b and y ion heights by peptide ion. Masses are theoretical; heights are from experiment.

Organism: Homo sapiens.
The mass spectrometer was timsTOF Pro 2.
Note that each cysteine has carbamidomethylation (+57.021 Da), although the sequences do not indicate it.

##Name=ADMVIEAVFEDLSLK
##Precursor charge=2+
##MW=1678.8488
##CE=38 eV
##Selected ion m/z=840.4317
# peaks
318.112 = 40 [b3]
347.229 = 46 [y3]
417.180 = 91 [b4]
530.264 = 92 [b5]
575.340 = 100 [y5]
659.307 = 44 [b6]
704.383 = 34 [y6]
730.344 = 50 [b7]
829.412 = 30 [b8]
851.451 = 65 [y7]
950.519 = 51 [y8]
976.481 = 19 [b9]
1021.556 = 49 [y9]
1150.599 = 35 [y10]
1263.683 = 38 [y11]
1362.751 = 13 [y12]

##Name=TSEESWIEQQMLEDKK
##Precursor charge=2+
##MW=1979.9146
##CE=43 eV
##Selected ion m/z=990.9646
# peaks
275.208 = 98 [y2]
318.130 = 69 [b3]
390.235 = 100 [y3]
447.172 = 73 [b4]
519.277 = 79 [y4]
720.284 = 58 [b6]
763.402 = 21 [y6]
891.460 = 74 [y7]
1019.519 = 20 [y8]
1148.562 = 82 [y9]
1349.568 = 44 [b11]
1447.725 = 32 [y11]

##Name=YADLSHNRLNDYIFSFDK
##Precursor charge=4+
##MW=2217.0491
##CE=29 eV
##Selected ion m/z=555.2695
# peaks
235.108 = 28 [b2]
262.140 = 57 [y2]
350.135 = 47 [b3]
409.208 = 65 [y3]
479.230 = 55 [b8^2+]
496.240 = 36 [y4]
550.251 = 30 [b5]
643.309 = 52 [y5]
650.307 = 100 [b11^2+]
731.839 = 53 [b12^2+]
756.393 = 25 [y6]
766.381 = 64 [y12^2+]
788.381 = 24 [b13^2+]
834.910 = 33 [y13^2+]
878.426 = 31 [y14^2+]
919.456 = 33 [y7]
1261.610 = 33 [y10]

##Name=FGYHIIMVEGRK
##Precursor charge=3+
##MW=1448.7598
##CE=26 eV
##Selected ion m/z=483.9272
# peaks
294.677 = 30 [y5^2+]
360.197 = 22 [y6^2+]
360.235 = 43 [y3]
366.197 = 17 [b6^2+]
368.160 = 17 [b3]
416.739 = 20 [y7^2+]
431.718 = 41 [b7^2+]
473.281 = 22 [y8^2+]
489.278 = 100 [y4]
505.219 = 33 [b4]
541.811 = 32 [y9^2+]
574.284 = 35 [b10^2+]
588.346 = 92 [y5]
618.303 = 41 [b5]
623.342 = 19 [y10^2+]
651.853 = 64 [y11^2+]
652.334 = 16 [b11^2+]
719.387 = 47 [y6]
731.388 = 74 [b6]
832.471 = 36 [y7]
862.428 = 36 [b7]
945.555 = 28 [y8]
961.496 = 10 [b8]
1082.614 = 10 [y9]
1090.539 = 6 [b9]

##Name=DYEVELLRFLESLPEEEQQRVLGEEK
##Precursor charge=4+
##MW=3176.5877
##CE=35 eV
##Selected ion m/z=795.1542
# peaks
279.098 = 39 [b2]
408.140 = 78 [b3]
462.219 = 61 [y4]
507.209 = 73 [b4]
509.764 = 91 [b8^2+]
543.799 = 29 [y9^2+]
575.304 = 32 [y5]
583.298 = 43 [b9^2+]
636.251 = 59 [b5]
639.840 = 44 [b10^2+]
672.841 = 23 [y11^2+]
704.361 = 46 [b11^2+]
737.363 = 36 [y12^2+]
747.877 = 45 [b12^2+]
749.335 = 68 [b6]
785.889 = 100 [y13^2+]
804.419 = 61 [b13^2+]
830.473 = 44 [y7]
842.431 = 40 [y14^2+]
862.419 = 33 [b7]
885.947 = 62 [y15^2+]
950.468 = 87 [y16^2+]
1007.010 = 33 [y17^2+]
1018.520 = 27 [b8]
1080.545 = 33 [y18^2+]
1165.589 = 21 [b9]
1278.673 = 34 [b10]
1407.715 = 12 [b11]
1494.747 = 32 [b12]

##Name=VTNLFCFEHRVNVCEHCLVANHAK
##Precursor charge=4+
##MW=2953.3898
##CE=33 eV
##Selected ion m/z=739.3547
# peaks
315.166 = 73 [b3]
540.289 = 48 [y5]
589.790 = 71 [y10^2+]
639.357 = 56 [y6]
669.806 = 6 [y11^2+]
719.340 = 82 [y12^2+]
735.349 = 29 [b6]
752.441 = 29 [y7]
912.472 = 34 [y8]
953.440 = 100 [b15^2+]
1021.970 = 48 [b16^2+]
1036.997 = 42 [y17^2+]
1178.573 = 36 [y10]
1208.061 = 56 [b19^2+]

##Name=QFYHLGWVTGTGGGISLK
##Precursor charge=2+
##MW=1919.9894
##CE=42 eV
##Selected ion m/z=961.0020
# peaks
347.229 = 99 [y3]
439.198 = 98 [b3]
576.257 = 76 [b4]
631.377 = 36 [y7]
689.341 = 64 [b5]
789.446 = 45 [y9]
890.494 = 75 [y10]
932.441 = 43 [b7]
1031.510 = 59 [b8]
1175.642 = 100 [y12]
1232.663 = 70 [y13]
1482.806 = 75 [y15]

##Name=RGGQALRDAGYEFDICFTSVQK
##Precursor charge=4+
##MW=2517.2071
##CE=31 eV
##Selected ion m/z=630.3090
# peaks
275.171 = 3 [y2]
374.240 = 13 [y3]
399.210 = 4 [b4]
427.733 = 8 [b8^2+]
435.213 = 14 [y7^2+]
461.272 = 7 [y4]
463.252 = 5 [b9^2+]
470.247 = 5 [b5]
491.755 = 6 [y8^2+]
491.762 = 24 [b10^2+]
549.268 = 4 [y9^2+]
562.320 = 30 [y5]
573.294 = 37 [b11^2+]
583.331 = 9 [b6]
637.815 = 65 [b12^2+]
687.324 = 7 [y11^2+]
709.388 = 55 [y6]
711.350 = 9 [b13^2+]
768.856 = 13 [y12^2+]
768.863 = 100 [b14^2+]
825.405 = 14 [b15^2+]
869.419 = 45 [y7]
905.420 = 10 [b16^2+]
978.955 = 3 [b17^2+]
982.503 = 9 [y8]
982.518 = 5 [b10]
1060.510 = 4 [y18^2+]
1097.530 = 7 [y9]
1122.529 = 4 [b20^2+]
1244.598 = 3 [y10]